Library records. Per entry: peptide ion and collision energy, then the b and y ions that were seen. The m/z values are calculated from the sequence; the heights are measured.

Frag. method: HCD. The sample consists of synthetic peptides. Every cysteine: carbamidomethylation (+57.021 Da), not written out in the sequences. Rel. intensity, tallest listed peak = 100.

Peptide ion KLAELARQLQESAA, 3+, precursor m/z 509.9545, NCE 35
161.092[65] (y2)
242.186[14] (b2)
248.124[8] (y3)
313.223[6] (b3)
377.167[1] (y4)
391.748[7] (b7^2)
442.266[18] (b4)
455.777[51] (b8^2)
512.319[100] (b9^2)
555.350[15] (b5)
576.348[97] (b10^2)
626.387[4] (b6)
640.870[73] (b11^2)
684.386[54] (b12^2)
719.904[10] (b13^2)
1023.631[12] (b9)
1151.690[2] (b10)

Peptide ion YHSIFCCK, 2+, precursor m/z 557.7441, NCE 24
147.113[3] (y1)
301.130[81] (b2)
307.143[6] (y2)
388.162[9] (b3)
404.676[1] (b6^2)
467.174[5] (y3)
476.212[50] (y7^2)
501.246[4] (b4)
614.242[12] (y4)
648.314[2] (b5)
727.327[11] (y5)
808.345[3] (b6)
814.359[100] (y6)
951.418[2] (y7)
968.375[2] (b7)

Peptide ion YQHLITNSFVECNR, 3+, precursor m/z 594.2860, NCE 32
175.119[9] (y1)
289.162[5] (y2)
289.621[1] (y4^2)
292.129[3] (b2)
339.155[5] (y5^2)
429.188[15] (b3)
435.727[2] (b7^2)
449.193[29] (y3)
479.243[5] (b8^2)
542.272[19] (b4)
578.235[98] (y4)
655.356[18] (b5)
677.304[100] (y5)
756.404[6] (b6)
824.372[22] (y6)
870.447[5] (b7)
911.404[9] (y7)
957.479[15] (b8)
1025.447[2] (y8)
1104.547[4] (b9)

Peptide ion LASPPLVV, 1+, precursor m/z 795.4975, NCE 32
217.155[2] (y2)
272.160[2] (b3)
369.213[2] (b4)
427.292[11] (y4)
524.344[100] (y5)
579.350[7] (b6)
611.376[7] (y6)
678.419[14] (b7)

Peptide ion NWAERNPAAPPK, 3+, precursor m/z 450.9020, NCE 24
147.113[1] (y1)
244.166[4] (y2)
290.676[7] (y6^2)
301.130[9] (b2)
341.218[23] (y3)
372.167[2] (b3)
386.180[1] (b6^2)
412.255[13] (y4)
425.748[3] (y8^2)
470.225[2] (b8^2)
483.293[2] (y5)
490.270[15] (y9^2)
505.744[1] (b9^2)
525.788[100] (y10^2)
580.345[4] (y6)
618.828[11] (y11^2)
771.353[4] (b6)

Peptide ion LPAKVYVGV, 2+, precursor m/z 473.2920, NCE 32
118.086[17] (y1)
175.108[41] (y2)
211.144[7] (b2)
274.176[5] (y3)
282.181[2] (b3)
410.276[3] (b4)
416.750[100] (y8^2)
437.239[3] (y4)
509.345[5] (b5)
536.308[1] (y5)
664.403[9] (y6)
672.408[8] (b6)
735.440[21] (y7)
771.476[6] (b7)
828.498[4] (b8)
832.493[15] (y8)